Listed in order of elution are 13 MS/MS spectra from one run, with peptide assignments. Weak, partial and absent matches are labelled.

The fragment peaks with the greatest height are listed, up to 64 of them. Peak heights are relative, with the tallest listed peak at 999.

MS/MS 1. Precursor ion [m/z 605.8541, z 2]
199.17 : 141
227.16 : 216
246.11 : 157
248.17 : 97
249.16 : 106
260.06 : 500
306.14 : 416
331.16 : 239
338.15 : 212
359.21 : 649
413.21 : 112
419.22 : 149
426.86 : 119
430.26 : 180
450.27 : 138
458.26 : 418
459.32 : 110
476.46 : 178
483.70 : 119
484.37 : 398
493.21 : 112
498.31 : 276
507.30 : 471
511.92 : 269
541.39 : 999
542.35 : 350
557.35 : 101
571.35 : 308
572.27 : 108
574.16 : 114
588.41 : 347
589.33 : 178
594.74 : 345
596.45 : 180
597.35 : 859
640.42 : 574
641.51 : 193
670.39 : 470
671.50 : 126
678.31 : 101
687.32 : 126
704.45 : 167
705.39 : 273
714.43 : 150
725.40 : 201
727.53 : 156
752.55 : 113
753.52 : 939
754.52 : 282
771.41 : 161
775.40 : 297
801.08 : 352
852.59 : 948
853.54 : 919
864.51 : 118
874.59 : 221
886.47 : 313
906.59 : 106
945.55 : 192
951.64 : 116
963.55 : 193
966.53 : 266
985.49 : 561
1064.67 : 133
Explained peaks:
248.17,y2+
484.37,y4+
541.39,y5+
640.42,y6+
753.52,y7+
852.59,y8+
426.86,y8++
951.64,y9+
476.46,y9++
511.92,y10++
260.06,b3+
359.21,b4+
458.26,b5+
571.35,b6+
670.39,b7+
727.53,b8+
864.51,b9+
963.55,b10+
1064.67,b11+
945.55,b10-H2O+
331.16,a4+
430.26,a5+
459.32,b5+ M+1
542.35,y5+ M+1
572.27,b6+ M+1
641.51,y6+ M+1
671.50,b7+ M+1
754.52,y7+ M+1
Putative IDs: {"GMAVVIVGHVTK": "99%"}
Mods: none

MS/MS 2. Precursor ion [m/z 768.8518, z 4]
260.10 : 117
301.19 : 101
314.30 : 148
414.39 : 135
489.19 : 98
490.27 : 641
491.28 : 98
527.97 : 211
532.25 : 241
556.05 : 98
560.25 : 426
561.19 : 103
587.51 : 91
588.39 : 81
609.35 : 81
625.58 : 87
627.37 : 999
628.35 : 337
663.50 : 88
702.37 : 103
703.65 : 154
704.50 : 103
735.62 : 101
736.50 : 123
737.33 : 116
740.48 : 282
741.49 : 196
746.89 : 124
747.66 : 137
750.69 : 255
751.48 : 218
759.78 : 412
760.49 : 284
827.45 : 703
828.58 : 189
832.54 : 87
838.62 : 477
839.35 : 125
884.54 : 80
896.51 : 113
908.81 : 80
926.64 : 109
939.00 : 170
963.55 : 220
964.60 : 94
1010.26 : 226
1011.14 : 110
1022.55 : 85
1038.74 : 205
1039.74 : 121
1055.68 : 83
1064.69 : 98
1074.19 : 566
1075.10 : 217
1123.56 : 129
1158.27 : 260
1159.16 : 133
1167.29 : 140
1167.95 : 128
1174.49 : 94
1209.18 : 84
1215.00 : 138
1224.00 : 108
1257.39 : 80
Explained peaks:
490.27,y4+
627.37,y5+
314.30,y5++
740.48,y6+
827.45,y7+
414.39,y7++
926.64,y8+
527.97,y10++
1257.39,y22++
260.10,b2+
560.25,b4+
1174.49,b9+
1010.26,b16++
1038.74,b17++
1074.19,b18++
1123.56,b19++
1167.29,b20++
609.35,y5-H2O+
532.25,a4+
838.62,b13++ or y22+++
491.28,y4+ M+1
561.19,b4+ M+1
628.35,y5+ M+1
828.58,y7+ M+1
Putative IDs: {"VC[Carbamidomethyl]YHPC[Carbamidomethyl]EVEC[Carbamidomethyl]NRADLDGAVSIHSVER": "90%"}
Mods: carbamidomethylation on C2, carbamidomethylation on C6 and carbamidomethylation on C10

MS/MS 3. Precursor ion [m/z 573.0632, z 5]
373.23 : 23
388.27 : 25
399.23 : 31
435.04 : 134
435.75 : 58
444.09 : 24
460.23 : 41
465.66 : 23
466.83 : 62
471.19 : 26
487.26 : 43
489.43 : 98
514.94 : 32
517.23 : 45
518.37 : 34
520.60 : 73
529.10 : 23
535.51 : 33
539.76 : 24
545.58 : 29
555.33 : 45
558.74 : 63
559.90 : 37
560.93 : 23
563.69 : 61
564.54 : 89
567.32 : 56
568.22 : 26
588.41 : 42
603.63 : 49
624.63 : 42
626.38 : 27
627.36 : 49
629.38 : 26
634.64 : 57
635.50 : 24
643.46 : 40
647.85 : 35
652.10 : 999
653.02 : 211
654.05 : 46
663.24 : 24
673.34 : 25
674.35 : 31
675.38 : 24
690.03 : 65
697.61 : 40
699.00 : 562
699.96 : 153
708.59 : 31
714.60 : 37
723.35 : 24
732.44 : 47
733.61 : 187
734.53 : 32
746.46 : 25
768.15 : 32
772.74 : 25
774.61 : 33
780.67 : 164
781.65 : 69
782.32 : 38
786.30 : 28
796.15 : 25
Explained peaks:
652.10,y11++
733.61,y12++
699.00,b12++
780.67,b13++
489.43,y8++ or y12+++
Putative IDs: {"HM[Oxidation]TIWGNHSSTQYPDLFHTEVC[Carbamidomethyl]GK": "80%"}

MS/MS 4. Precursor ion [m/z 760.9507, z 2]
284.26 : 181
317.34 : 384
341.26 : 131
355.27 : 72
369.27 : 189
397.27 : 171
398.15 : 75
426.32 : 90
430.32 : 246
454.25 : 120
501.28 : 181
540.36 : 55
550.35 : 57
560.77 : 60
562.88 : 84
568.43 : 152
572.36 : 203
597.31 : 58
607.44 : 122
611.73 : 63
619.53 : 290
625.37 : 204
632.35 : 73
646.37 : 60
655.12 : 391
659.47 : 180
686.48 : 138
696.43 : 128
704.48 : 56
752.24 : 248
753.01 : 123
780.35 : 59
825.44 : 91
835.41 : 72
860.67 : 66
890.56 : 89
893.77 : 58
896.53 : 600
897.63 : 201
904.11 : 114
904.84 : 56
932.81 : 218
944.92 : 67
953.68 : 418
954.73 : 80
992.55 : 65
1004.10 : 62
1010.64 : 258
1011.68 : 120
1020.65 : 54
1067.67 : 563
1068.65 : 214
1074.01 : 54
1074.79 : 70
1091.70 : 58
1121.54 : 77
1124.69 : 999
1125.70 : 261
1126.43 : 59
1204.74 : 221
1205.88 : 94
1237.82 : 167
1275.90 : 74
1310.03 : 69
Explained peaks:
317.34,y3+
430.32,y4+
501.28,y5+
572.36,y6+
686.48,y7+
896.53,y9+
953.68,y10+
1010.64,y11+
1067.67,y12+
1124.69,y13+
562.88,y13++
1237.82,y14+
619.53,y14++
655.12,y15++
284.26,b3+
397.27,b4+
454.25,b5+
568.43,b7+
625.37,b8+
1020.65,b12+
1091.70,b13+
1204.74,b14+
1275.90,b15+
550.35,b7-H2O+
607.44,b8-H2O+
1074.79,b13-NH3+
369.27,a4+
426.32,a5+
540.36,a7+
752.24,precursor-H2O++
897.63,y9+ M+1
954.73,y10+ M+1
1011.68,y11+ M+1
1068.65,y12+ M+1
1125.70,y13+ M+1
1205.88,b14+ M+1
Putative IDs: {"IVALGGGGPLNAAIAAR": "99%"}
Mods: none

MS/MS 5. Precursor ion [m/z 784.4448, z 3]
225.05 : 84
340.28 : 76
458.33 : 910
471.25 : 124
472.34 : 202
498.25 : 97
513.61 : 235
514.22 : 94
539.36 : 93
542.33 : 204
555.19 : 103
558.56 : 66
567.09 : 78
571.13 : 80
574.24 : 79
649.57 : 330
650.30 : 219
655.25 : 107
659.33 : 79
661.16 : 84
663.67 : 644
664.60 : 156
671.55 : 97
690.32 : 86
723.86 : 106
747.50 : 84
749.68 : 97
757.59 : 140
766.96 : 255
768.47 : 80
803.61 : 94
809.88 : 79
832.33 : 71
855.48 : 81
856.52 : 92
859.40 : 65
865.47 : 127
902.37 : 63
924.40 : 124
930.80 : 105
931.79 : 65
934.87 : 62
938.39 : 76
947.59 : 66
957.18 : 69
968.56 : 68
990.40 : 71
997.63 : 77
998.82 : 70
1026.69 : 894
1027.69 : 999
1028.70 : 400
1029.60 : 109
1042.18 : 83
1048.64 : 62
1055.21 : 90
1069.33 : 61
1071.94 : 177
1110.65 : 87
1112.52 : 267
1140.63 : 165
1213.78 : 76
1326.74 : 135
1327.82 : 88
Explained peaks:
472.34,y4+
757.59,y7+
1112.52,y22++
471.25,b5+
855.48,y8-NH3+
340.28,b4-H2O+
542.33,b6+ or b11++
663.67,y13++ or b13++
1026.69,y10+ or b10+
Putative IDs: {"KSAALANKELGELPGDVADLIVK": "90%"}
Mods: none

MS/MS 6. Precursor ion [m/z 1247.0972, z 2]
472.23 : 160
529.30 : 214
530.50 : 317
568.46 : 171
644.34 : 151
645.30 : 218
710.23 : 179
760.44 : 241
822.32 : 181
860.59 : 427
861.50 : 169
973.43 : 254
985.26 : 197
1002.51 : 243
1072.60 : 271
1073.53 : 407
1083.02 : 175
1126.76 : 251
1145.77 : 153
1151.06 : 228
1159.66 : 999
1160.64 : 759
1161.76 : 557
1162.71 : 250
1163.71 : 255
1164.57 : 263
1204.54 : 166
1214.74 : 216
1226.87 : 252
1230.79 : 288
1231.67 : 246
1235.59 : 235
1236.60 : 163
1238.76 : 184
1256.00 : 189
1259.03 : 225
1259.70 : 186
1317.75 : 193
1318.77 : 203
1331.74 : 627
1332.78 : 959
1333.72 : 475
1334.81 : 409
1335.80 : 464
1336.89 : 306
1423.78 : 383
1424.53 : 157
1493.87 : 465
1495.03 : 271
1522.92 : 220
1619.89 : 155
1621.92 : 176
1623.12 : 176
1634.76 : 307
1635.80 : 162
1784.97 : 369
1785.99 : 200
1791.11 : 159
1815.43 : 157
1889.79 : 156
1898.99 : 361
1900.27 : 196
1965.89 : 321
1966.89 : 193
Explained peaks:
529.30,y4+
644.34,y5+
860.59,y7+
1159.66,y9+
1259.03,y10+
710.23,b6+
1072.60,b9+
1235.59,b10+
1317.75,b11-NH3+
568.46,a5+
973.43,a8+ or y8+
861.50,y7+ M+1
1160.64,y9+ M+1
1236.60,b10+ M+1
Putative IDs: {"SDQQHNYQAYVWLTDDQLIR": "90%"}
Mods: none

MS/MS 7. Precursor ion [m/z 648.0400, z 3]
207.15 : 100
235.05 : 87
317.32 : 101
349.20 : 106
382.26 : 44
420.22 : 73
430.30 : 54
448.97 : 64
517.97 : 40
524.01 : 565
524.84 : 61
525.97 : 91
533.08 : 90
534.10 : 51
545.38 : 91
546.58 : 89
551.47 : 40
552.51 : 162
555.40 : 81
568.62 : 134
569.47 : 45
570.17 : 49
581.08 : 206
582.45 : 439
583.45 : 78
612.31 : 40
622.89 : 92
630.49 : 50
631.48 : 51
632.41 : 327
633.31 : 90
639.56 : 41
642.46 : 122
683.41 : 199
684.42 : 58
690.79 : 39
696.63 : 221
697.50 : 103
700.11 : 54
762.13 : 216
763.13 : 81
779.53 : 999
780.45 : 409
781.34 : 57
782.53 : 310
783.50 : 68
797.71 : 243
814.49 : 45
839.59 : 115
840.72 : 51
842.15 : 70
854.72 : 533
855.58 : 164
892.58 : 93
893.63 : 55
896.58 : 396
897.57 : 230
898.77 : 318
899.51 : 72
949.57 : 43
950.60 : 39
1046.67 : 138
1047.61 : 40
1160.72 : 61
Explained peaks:
317.32,y3+
430.30,y4+
545.38,y5+
632.41,y6+
779.53,y7+
892.58,y8+
949.57,y9+
1046.67,y10+
524.01,y10++
552.51,y11++
1160.72,y12+
581.08,y12++
630.49,y13++
683.41,b7+
782.53,b8+
839.59,b9+
420.22,b9++
896.58,b10+
448.97,b10++
525.97,b12++
582.45,b13++
842.15,b18++
898.77,b19++
642.46,precursor-H2O+++
633.31,y6+ M+1
684.42,b7+ M+1
780.45,y7+ M+1
783.50,b8+ M+1
840.72,b9+ M+1
893.63,y8+ M+1
897.57,b10+ M+1
1047.61,y10+ M+1
Putative IDs: {"AGVKDVLVGGPGIFSDLGIK": "99%"}
Mods: none

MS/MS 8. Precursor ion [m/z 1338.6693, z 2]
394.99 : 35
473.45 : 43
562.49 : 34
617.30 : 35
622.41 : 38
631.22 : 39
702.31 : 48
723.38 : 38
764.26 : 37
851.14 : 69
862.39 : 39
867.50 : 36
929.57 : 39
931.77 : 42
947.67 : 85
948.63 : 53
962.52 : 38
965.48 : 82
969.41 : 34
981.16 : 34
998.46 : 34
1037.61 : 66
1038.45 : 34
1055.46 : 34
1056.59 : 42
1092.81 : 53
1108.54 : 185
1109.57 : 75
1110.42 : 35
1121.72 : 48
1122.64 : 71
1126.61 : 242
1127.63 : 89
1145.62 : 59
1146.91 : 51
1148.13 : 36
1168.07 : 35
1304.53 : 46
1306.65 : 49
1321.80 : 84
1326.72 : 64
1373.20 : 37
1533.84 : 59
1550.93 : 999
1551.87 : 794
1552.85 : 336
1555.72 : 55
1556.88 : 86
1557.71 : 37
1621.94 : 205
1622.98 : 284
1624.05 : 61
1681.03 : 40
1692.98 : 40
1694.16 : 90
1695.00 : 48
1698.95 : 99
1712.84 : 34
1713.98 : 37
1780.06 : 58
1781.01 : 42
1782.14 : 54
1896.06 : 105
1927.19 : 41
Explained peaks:
622.41,y5+
965.48,y8+
1121.72,y10+
1550.93,y14+
1621.94,y15+
1692.98,y16+
1780.06,y17+
1055.46,b9+
1126.61,b10+
1555.72,b14+
947.67,y8-H2O+
1533.84,y14-NH3+
473.45,b4-H2O+
1037.61,b9-H2O+
1108.54,b10-H2O+
1127.63,b10+ M+1
1551.87,y14+ M+1
1781.01,y17+ M+1
Putative IDs: {"TYLLYQDSAAPQGFGVDEVNLTFK": "90%"}
Mods: none

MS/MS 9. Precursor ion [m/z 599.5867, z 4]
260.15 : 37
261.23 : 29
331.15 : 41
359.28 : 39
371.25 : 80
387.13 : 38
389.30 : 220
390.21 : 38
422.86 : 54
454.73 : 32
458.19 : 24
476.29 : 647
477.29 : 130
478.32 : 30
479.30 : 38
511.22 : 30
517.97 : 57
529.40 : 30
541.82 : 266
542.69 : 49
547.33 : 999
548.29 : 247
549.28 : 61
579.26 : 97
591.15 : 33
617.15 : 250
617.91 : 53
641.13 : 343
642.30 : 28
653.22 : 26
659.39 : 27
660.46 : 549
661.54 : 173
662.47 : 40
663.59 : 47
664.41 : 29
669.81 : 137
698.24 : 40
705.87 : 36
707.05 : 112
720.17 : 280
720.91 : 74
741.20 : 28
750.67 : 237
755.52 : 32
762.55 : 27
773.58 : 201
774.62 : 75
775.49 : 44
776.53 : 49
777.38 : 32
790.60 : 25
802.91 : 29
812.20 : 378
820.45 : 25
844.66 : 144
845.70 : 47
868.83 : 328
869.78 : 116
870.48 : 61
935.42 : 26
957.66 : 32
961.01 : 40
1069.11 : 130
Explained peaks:
260.15,y2+
389.30,y3+
476.29,y4+
547.33,y5+
660.46,y6+
773.58,y7+
844.66,y8+
422.86,y8++
957.66,y9+
720.17,b13++
776.53,b14++
812.20,b15++
541.82,b15+++
868.83,b16++
617.15,b17+++
641.13,b18+++
750.67,b21+++
371.25,y3-H2O+
529.40,y5-H2O+
755.52,y7-H2O+
390.21,y3+ M+1
477.29,y4+ M+1
548.29,y5+ M+1
661.54,y6+ M+1
774.62,y7+ M+1
845.70,y8+ M+1
Putative IDs: {"HGLTWTTDKDGILLALLASEIK": "90%"}
Mods: none

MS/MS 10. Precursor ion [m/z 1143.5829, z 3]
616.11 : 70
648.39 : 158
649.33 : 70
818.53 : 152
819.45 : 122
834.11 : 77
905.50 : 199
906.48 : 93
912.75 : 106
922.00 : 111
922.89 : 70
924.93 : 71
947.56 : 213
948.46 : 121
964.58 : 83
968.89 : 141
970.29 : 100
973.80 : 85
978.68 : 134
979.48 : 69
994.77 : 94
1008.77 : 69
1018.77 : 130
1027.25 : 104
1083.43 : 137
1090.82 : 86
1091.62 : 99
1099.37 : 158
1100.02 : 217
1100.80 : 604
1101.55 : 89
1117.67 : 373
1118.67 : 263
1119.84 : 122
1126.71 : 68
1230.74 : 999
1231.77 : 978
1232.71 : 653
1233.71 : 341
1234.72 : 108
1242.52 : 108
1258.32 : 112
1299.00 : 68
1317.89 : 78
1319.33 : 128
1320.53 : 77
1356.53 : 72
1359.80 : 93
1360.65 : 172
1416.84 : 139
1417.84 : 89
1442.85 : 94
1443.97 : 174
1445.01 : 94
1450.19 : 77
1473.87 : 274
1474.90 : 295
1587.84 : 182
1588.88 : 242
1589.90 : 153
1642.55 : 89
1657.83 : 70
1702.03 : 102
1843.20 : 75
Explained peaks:
648.39,y5+
818.53,y7+
905.50,y8+
1018.77,y9+
1230.74,y11+
616.11,y11++
1359.80,y12+
1416.84,y13+
1473.87,y14+
1587.84,y15+
1843.20,y18+
1099.37,y22++
947.56,b8+
1117.67,b10+
1442.85,b13+
1657.83,b16+
978.68,b19++
1100.02,b22++
912.75,b18-H2O++
649.33,y5+ M+1
906.48,y8+ M+1
948.46,b8+ M+1
1118.67,b10+ M+1
1231.77,y11+ M+1
1417.84,y13+ M+1
1474.90,y14+ M+1
Putative IDs: {"KDEISFNLGIDPIGSAAINGGEPDLSGLSEWVK": "99%"}
Mods: none

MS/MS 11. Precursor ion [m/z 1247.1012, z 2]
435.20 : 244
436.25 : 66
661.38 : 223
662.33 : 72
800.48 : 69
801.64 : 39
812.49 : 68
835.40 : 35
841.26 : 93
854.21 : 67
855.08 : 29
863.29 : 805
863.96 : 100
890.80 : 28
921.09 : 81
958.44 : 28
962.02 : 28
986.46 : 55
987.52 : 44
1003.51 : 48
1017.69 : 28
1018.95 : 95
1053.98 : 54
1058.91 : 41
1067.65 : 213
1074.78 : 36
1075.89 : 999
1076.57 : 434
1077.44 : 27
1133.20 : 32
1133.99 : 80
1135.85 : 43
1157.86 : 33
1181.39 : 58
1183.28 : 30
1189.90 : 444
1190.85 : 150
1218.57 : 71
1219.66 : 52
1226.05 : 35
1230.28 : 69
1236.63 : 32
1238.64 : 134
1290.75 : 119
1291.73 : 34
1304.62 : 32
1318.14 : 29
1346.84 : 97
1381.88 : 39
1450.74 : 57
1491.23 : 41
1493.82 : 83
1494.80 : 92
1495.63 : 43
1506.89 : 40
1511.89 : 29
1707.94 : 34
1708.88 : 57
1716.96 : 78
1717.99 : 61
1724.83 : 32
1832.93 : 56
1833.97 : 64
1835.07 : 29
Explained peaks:
435.20,y3+
661.38,y5+
1003.51,y7+
812.49,y12++
1724.83,y13+
863.29,y13++
1018.95,y16++
1075.89,y17++
1133.20,y18++
1189.90,y19++
1832.93,b15+
800.48,y6-NH3+
986.46,y7-NH3+
1218.57,y9-NH3+
1493.82,y11-NH3+
1707.94,y13-NH3+
436.25,y3+ M+1
662.33,y5+ M+1
801.64,y6-NH3+ M+1
987.52,y7-NH3+ M+1
1219.66,y9-NH3+ M+1
1494.80,y11-NH3+ M+1
1833.97,b15+ M+1
Putative IDs: {"DLDNPVDTIFQTMWRPEYPR": "90%"}
Mods: none

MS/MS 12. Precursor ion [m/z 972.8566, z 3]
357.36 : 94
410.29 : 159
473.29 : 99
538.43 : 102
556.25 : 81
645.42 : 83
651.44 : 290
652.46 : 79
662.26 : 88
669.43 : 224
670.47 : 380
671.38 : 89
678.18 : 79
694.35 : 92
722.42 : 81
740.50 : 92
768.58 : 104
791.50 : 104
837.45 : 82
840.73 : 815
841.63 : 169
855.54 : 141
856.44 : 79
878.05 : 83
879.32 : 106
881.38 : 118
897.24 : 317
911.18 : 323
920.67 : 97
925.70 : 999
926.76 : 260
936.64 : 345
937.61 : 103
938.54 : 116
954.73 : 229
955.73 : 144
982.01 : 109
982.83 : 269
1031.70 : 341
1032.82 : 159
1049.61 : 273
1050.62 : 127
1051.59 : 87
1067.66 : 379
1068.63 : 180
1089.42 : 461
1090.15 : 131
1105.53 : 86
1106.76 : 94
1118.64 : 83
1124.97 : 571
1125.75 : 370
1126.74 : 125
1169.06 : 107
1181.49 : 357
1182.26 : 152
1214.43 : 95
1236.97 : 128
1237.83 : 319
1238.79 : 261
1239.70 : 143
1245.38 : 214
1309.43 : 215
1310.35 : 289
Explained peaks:
670.47,y7+
920.67,y9+
840.73,y16++
897.24,y17++
925.70,y18++
982.01,y19++
1031.70,y20++
1089.42,y21++
1124.97,y22++
1181.49,y23++
1245.38,y24++
1309.43,y26++
911.18,y27+++
357.36,b4+
669.43,b7+
740.50,b8+
855.54,b9+
954.73,b10+
1067.66,b11+
1237.83,b13+
410.29,b5-H2O+
538.43,b6-H2O+
651.44,b7-H2O+
936.64,b10-H2O+
1106.76,b12-H2O+
671.38,y7+ M+1
856.44,b9+ M+1
955.73,b10+ M+1
1068.63,b11+ M+1
1238.79,b13+ M+1
Putative IDs: {"SVIGAQLADVLGLPFLDGDDLHPAANVAK": "99%"}
Mods: none

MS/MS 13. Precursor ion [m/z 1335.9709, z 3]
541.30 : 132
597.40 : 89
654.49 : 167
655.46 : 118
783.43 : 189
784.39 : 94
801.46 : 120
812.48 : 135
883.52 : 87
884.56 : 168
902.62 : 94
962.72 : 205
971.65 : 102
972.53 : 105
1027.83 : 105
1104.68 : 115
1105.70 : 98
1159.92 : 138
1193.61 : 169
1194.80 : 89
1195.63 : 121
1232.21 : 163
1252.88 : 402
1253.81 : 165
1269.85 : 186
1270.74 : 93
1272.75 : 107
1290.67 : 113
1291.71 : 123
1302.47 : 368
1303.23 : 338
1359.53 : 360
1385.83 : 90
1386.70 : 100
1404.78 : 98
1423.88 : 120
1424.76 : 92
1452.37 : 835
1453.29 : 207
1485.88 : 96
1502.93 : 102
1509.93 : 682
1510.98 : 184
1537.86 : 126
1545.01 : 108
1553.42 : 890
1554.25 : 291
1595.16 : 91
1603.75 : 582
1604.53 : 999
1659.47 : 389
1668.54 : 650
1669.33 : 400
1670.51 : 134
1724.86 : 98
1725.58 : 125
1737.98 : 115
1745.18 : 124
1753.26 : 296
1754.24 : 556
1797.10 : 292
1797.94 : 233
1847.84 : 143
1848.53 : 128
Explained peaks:
812.48,y7+
883.52,y8+
1193.61,y10+
597.40,y10++
1027.83,y18++
1159.92,y20++
1252.88,y22++
1753.26,y32++
801.46,b8+
902.62,b9+
1104.68,b11+
1290.67,b13+
1502.93,b15+
541.30,b6-H2O+
783.43,b8-H2O+
884.56,b9-H2O+
971.65,b10-H2O+
1385.83,b14-H2O+
1302.47,y23++ or y36+++
784.39,b8-H2O+ M+1
1105.70,b11+ M+1
1194.80,y10+ M+1
Putative IDs: {"TVLTSGLETSDGEIVDATYMSVAELDDFYAHTLDQAK": "90%"}
Mods: none

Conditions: organism=Cutibacterium granulosum DSM 20700. The protein sample was treated with trypsin for digestion. MS/MS on Orbitrap Fusion Lumos, fragmentation by CID. Expect fragment mass errors of up to 0.5 m/z.